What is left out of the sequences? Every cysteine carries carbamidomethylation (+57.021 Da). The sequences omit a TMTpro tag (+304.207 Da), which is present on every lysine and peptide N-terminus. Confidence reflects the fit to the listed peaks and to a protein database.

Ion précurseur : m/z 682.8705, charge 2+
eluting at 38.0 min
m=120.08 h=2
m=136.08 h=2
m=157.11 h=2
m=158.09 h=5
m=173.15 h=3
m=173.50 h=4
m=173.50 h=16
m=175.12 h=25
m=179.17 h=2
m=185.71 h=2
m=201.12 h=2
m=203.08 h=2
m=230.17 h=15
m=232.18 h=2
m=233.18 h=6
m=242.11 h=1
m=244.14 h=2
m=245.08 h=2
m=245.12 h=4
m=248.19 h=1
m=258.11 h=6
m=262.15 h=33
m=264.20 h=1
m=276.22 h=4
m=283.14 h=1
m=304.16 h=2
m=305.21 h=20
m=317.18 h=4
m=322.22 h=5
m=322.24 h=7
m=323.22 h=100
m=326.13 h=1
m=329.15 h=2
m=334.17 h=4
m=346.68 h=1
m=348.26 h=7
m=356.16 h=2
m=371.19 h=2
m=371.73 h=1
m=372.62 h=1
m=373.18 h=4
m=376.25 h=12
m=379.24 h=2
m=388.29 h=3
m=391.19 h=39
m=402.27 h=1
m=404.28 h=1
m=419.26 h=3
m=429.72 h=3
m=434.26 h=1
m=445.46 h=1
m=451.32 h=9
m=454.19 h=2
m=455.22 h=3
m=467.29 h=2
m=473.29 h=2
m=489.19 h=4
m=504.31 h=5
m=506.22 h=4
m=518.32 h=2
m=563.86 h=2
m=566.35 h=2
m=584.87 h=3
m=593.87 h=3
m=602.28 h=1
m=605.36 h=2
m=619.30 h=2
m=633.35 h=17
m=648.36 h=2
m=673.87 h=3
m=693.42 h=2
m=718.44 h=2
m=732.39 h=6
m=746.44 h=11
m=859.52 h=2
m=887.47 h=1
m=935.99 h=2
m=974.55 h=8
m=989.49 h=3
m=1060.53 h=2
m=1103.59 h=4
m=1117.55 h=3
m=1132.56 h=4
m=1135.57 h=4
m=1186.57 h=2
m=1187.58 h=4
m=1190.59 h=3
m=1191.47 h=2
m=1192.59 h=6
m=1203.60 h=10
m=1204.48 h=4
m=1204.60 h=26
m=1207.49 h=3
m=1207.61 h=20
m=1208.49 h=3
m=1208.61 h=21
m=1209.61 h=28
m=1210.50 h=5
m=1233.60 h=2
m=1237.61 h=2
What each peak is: 175.12 (y1), 262.15 (y2), 391.19 (y3), 506.22 (y4), 619.30 (y5), 732.39 (y6), 989.49 (y8), 376.25 (b1), 504.31 (b2), 633.35 (b3), 746.44 (b4), 859.52 (b5), 974.55 (b6), 1103.59 (b7), 157.11 (y1-H2O), 158.09 (y1-NH3), 244.14 (y2-H2O), 245.12 (y2-NH3), 373.18 (y3-H2O), 489.19 (y4-NH3), 602.28 (y5-NH3), 348.26 (a1), 605.36 (a3), 718.44 (a4), 673.87 (p-H2O(2+)), 371.19 (internal QEI), 305.21 (tag ion)
Ranked matches:
#1 AQEILDESR (confidence 99%)
Precursor error: -0.3 ppm | Intensity explained: 36% | Bonds covered: 8 of 8 | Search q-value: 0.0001 | Species: Rattus norvegicus | Neutral mass: 1363.726 Da

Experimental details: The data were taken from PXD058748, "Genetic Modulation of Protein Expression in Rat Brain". The sample was obtained from Rattus norvegicus. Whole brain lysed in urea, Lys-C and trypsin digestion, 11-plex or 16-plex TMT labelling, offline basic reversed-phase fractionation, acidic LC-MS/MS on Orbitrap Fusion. The sample: material: whole brain. The peptides come from proteins digested with trypsin. MS instrument: Orbitrap Fusion | fragmentation: HCD.